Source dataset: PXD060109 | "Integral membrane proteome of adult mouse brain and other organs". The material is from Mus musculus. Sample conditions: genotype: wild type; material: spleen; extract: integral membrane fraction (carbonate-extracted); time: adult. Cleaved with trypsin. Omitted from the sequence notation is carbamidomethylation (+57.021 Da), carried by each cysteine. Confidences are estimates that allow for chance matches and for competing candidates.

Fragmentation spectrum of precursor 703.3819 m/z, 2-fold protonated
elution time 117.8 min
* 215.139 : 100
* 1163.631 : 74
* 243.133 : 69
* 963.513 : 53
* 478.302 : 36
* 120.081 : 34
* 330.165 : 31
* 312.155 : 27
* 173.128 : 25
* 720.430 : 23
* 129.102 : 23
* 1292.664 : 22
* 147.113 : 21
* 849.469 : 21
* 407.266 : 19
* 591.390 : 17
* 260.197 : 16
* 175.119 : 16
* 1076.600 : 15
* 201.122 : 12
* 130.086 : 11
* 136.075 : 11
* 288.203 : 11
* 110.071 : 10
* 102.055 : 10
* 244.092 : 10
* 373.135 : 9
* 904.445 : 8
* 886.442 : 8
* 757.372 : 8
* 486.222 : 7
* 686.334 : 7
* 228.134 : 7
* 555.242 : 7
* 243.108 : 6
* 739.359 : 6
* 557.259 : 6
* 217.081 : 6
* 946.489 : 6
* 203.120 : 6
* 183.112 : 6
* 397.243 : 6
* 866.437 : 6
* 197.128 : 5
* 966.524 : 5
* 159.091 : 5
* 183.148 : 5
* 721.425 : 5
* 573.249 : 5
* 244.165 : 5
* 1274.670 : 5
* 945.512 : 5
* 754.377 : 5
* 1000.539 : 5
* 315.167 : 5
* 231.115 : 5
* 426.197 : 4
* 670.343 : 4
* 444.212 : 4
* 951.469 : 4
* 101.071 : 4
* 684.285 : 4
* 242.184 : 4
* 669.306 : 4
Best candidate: IESLNEEIAFLK
Confidence in the match: almost certain
Formula: C64H104N14O21; Calculated monoisotopic mass: 1404.7500 Da; Bonds covered: 11 of 11; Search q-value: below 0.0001; From protein: Desmin (Des, P31001); Organism: Mus musculus; Neutral mass: 1404.749 Da; Residues whose order the peaks leave open: none
Ion assignments:
147.113,y1 +K
260.197,y2 +L
407.266,y3 +F
478.302,y4 +A
591.390,y5 +I
720.430,y6 +E
849.469,y7 +E
963.513,y8 +N
1076.600,y9 +L
1163.631,y10 +S
1292.664,y11 +E
243.133,b2 +IE
330.165,b3 +S
686.334,b6 +LNE
129.102,y1-H2O
130.086,y1-NH3
242.184,y2-H2O
945.512,y8-H2O
946.489,y8-NH3
1274.670,y11-H2O
312.155,b3-H2O
669.306,b6-NH3
215.139,a2
173.128,internal SL-CO
183.112,internal SL-H2O
201.122,internal SL
217.081,internal ES
228.134,internal LN
244.092,internal NE
315.167,internal SLN
373.135,internal NEE
444.212,internal ESLN
486.222,internal LNEE
102.055,imm. E
120.081,imm. F